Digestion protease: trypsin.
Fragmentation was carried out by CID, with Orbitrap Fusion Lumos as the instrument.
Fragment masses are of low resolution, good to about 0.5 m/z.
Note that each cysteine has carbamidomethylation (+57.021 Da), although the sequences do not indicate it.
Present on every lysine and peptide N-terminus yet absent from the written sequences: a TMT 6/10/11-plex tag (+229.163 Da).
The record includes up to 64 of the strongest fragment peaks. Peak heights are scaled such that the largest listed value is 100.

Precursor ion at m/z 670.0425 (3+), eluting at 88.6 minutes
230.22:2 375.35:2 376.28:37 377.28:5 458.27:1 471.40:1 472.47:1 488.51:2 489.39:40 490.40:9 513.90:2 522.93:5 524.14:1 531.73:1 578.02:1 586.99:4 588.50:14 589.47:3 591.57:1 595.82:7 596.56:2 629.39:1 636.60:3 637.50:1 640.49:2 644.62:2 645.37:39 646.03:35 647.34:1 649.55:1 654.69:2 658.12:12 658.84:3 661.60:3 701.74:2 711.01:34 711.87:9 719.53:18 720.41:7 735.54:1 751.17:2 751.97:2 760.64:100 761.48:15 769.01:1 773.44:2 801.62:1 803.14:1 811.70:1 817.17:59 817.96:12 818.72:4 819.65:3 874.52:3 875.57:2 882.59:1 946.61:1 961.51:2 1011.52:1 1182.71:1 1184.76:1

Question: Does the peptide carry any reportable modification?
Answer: No modification to report.

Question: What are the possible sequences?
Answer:
- AEGGGATTSTQVMVIK, probability 99%

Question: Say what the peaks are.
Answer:
* 376.28 = y(1)
* 489.39 = y(2)
* 588.50 = y(3)
* 719.53 = y(4)
* 874.52 = b(8)
* 961.51 = b(9)
* 595.82 = b(11)^2
* 645.37 = b(12)^2
* 711.01 = b(13)^2
* 760.64 = b(14)^2
* 817.17 = b(15)^2
* 522.93 = b(10)-18^2
* 586.99 = b(11)-18^2
* 636.60 = b(12)-18^2
* 377.28 = y(1)+i
* 490.40 = y(2)+i
* 589.47 = y(3)+i
* 720.41 = y(4)+i
* 875.57 = b(8)+i

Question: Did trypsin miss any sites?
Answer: Count: 0.